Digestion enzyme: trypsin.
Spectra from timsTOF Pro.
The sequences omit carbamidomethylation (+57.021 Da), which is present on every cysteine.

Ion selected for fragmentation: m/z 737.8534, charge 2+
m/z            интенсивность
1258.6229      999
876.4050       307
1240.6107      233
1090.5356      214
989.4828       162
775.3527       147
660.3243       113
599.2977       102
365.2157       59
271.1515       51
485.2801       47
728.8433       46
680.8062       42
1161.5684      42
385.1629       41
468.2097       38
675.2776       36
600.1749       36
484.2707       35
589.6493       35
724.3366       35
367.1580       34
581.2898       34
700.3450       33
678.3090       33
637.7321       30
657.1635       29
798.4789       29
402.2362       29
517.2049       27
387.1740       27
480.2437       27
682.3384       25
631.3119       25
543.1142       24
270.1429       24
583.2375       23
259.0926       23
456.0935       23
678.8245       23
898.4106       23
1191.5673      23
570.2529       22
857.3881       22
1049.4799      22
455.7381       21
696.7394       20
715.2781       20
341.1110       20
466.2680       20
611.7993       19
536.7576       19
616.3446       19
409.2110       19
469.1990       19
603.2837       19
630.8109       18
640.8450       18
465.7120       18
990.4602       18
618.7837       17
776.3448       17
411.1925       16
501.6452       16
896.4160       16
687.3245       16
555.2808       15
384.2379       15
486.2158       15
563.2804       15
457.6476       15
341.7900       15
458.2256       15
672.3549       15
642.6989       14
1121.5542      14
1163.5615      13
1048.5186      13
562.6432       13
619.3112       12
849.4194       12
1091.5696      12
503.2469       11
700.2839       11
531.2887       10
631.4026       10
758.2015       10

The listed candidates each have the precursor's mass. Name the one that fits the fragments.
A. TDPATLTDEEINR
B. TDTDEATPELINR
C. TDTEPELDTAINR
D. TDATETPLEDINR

A. Count of matched b and y ions: 13 for A, 2 for B, 2 for C and 2 for D.

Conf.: 0.99
Peak annotations:
- 259.0926: int EE
- 270.1429: int PAT
- 271.1515: y2-H2O
- 367.1580: b4-H2O
- 385.1629: b4
- 402.2362: y3
- 468.2097: b5-H2O
- 484.2707: int PATLT
- 486.2158: b5
- 531.2887: y4
- 536.7576: y9-H2O 2+
- 581.2898: y10 2+
- 599.2977: b6
- 660.3243: y5
- 672.3549: a7
- 678.3090: y12-H2O 2+
- 678.8245: y12-NH3 2+
- 682.3384: b7-H2O
- 687.3245: y12 2+
- 700.3450: b7
- 728.8433: precursor-H2O 2+
- 775.3527: y6
- 876.4050: y7
- 989.4828: y8
- 1090.5356: y9
- 1161.5684: y10
- 1240.6107: y11-H2O
- 1258.6229: y11